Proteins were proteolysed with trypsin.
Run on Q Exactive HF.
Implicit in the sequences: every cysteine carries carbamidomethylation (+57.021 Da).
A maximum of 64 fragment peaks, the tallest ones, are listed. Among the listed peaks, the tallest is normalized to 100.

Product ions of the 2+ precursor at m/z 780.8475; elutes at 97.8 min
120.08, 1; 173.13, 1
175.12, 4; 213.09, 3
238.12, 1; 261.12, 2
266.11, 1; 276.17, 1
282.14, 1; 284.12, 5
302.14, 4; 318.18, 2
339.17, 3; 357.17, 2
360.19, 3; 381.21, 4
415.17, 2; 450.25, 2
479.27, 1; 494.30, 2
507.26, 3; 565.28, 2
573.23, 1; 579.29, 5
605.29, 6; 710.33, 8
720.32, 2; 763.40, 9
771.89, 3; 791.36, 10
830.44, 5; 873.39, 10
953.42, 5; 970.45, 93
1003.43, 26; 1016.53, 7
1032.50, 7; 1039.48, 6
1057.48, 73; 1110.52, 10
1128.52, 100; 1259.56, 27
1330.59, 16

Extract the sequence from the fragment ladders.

With a charge of 2+, the precursor at m/z 780.8475 amounts to 1559.680 Da as a neutral molecule.

Start at 19.018 (water plus a proton) and follow the y series from the C-terminus:
y1 175.12: +156.10 = R
y3 450.25: +275.13 = a gap that fits F + Q, or K + M(+15.99) (order open)
y4 579.29: +129.04 = E
y5 710.33: +131.04 = M
y6 873.39: +163.06 = Y
y7 970.45: +97.06 = P
y8 1057.48: +87.03 = S
y9 1128.52: +71.04 = A
y10 1259.56: +131.04 = M
y11 1330.59: +71.03 = A
Last y ion to MH+: 230.10 = a gap that fits E + T, or M + V (order open)

That gives [230.10]AMASPYME[275.13]R; these steps do not settle the rest.

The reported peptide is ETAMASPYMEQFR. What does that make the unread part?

230.10 Da is ET, whose residues add up to 230.090.
275.13 Da is QF, whose residues add up to 275.127.
The whole peptide comes to 1559.675 Da, against 1559.680 measured.

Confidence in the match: confident
Fragment ions: y1 at 175.12, y3 at 450.25, y4 at 579.29, y5 at 710.33, y6 at 873.39, y7 at 970.45, y8 at 1057.48, y9 at 1128.52, y10 at 1259.56, y11 at 1330.59, b3 at 302.14, y7-NH3 at 953.42, b2-H2O at 213.09, b3-H2O at 284.12, b4-H2O at 415.17, b6-H2O at 573.23, internal PY at 261.12, imm(F) at 120.08